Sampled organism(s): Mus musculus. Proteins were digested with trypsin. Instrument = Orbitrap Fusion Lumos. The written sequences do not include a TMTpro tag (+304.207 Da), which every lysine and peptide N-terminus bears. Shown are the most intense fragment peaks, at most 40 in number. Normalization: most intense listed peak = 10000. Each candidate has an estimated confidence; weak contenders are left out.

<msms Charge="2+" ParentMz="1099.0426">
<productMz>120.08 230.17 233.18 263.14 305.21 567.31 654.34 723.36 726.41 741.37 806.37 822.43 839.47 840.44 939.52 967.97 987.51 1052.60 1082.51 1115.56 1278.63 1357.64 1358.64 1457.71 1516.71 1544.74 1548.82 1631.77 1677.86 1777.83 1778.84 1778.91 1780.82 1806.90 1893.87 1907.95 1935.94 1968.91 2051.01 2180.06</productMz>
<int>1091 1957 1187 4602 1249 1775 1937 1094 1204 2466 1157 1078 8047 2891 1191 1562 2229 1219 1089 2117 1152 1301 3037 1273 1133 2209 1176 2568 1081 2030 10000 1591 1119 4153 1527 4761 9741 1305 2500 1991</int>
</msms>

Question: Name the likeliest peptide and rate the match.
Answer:
#1 DFSSVFQYLREEEPF (prob. 99%)

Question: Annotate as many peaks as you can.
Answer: y2 263.14, b5 840.44, b4 741.37, b6 987.51, b7 1115.56, y14 1777.83, b3 654.34, b2 567.31, b13^2 967.97, y10 1357.64, cleaved tag 305.21, y6 806.37, b8 1278.63, b4-H2O 723.36, imm(F) 120.08, y8 1082.51, b5-H2O 822.43

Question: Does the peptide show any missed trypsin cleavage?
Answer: The peptide has 1, after R10.

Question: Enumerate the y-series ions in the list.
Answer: y2, y6, y8, y10 and y14.

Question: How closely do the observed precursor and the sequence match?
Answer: Expected m/z 1099.0423; deviation +0.3 ppm.

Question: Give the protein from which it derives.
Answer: 3-hydroxyisobutyrate dehydrogenase, mitochondrial (Hibadh, Q99L13), residues 321 to 335.